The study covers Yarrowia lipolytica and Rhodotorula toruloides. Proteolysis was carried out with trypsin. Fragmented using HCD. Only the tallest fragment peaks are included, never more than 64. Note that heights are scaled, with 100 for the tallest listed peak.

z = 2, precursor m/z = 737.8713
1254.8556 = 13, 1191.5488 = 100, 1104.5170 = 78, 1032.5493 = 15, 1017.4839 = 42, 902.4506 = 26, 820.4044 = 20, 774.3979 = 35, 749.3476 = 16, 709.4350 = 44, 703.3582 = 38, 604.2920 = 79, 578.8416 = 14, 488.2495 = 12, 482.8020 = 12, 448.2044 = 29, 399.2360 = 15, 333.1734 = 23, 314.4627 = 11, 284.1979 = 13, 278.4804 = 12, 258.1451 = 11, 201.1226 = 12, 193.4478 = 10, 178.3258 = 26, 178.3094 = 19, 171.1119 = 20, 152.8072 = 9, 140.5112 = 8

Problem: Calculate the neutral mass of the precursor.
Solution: By the relation M = (m/z − 1.00728) × 2, M is 1473.728 Da.

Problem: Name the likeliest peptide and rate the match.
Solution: LGLSSDQAVGVDGEK
Reliability: secure

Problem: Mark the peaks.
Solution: y12 at 1191.5488, y6 at 604.2920, y11 at 1104.5170, y10 at 1017.4839, y7 at 703.3582, y8 at 774.3979, y4 at 448.2044, y9 at 902.4506, y3 at 333.1734, b2 at 171.1119, b3 at 284.1979, int. LS at 201.1226, y2-H2O at 258.1451

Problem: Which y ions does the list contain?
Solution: y3, y4, y6, y7, y8, y9, y10, y11 and y12.

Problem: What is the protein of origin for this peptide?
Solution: RHTO0S03e10858g1_1 (RHTO0S_03e10858g, A0A061ALV7, Rhodotorula toruloides), residues 421 to 435.